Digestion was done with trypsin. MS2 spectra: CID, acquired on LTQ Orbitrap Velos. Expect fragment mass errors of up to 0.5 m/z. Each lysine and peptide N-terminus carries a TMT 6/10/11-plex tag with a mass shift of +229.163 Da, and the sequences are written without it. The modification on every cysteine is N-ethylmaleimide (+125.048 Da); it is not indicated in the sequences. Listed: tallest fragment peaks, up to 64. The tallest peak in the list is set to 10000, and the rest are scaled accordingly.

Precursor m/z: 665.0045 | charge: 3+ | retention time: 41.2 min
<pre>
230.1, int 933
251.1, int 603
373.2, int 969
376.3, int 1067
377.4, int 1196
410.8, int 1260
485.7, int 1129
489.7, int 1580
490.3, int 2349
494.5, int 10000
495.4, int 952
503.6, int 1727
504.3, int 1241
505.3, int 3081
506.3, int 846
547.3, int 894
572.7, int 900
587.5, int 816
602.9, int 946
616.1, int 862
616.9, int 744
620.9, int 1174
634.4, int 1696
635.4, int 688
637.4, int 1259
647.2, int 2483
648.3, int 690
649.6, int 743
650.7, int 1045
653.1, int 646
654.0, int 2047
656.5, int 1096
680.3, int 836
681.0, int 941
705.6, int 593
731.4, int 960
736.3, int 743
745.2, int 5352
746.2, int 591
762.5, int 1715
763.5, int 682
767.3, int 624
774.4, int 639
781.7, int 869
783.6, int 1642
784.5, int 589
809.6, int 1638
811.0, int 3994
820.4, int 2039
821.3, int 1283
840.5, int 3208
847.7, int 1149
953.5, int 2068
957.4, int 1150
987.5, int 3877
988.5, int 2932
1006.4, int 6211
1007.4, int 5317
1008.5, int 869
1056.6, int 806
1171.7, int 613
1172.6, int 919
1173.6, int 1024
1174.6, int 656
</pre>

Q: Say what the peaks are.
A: 376.3 y1, 505.3 y2, 634.4 y3, 762.5 y4, 987.5 y6, 494.5 y6^2, 1173.6 y7, 587.5 y7^2, 820.4 b4, 1006.4 b5, 680.3 b8^2, 745.2 b9^2, 809.6 b10^2, 506.3 y2+i, 635.4 y3+i, 763.5 y4+i, 821.3 b4+i, 988.5 y6+i, 1174.6 y7+i

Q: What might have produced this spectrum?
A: CAQYWPQQEEK (99%)

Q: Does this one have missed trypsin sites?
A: Zero missed sites.

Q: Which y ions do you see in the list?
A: y1, y2, y3, y4, y6 and y7.

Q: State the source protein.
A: Tyrosine-protein phosphatase non-receptor type 1 (Ptpn1, P35821), residues 121 to 131.